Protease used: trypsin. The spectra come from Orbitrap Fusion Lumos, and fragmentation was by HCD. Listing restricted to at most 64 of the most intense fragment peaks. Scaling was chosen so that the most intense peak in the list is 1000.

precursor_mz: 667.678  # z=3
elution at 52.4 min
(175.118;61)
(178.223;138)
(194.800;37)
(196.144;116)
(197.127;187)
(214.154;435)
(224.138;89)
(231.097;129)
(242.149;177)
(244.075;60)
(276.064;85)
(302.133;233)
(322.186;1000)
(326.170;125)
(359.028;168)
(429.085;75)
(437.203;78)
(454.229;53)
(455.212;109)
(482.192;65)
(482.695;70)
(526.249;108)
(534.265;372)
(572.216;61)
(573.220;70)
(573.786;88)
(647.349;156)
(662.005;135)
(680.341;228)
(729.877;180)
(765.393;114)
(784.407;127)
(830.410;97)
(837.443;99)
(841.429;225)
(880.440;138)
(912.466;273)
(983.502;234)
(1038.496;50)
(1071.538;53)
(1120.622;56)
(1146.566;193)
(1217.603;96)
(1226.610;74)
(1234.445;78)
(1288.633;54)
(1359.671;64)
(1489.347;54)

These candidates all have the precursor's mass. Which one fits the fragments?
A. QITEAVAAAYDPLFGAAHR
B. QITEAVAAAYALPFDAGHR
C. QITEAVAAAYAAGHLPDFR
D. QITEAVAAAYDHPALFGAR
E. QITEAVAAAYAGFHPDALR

C
Matched b and y fragment ions: 13 for A, 14 for B, 17 for C, 13 for D and 14 for E.

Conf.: very high
Marked peaks:
175.118 → y1
214.154 → a2
224.138 → b2-H2O
231.097 → internal-TE
242.149 → b2
302.133 → internal-TEA
322.186 → y2
326.170 → b3-NH3
454.229 → b4-H2O
455.212 → b4-NH3
526.249 → b5-NH3
534.265 → y4
573.786 → y10^2
647.349 → y5
662.005 → prec-NH3^3
680.341 → y13^2
729.877 → y14^2
765.393 → y15^2
837.443 → b9-H2O
841.429 → y7
880.440 → y17^2
912.466 → y8
983.502 → y9
1071.538 → b11-H2O
1146.566 → y10
1217.603 → b13
1288.633 → y12
1359.671 → y13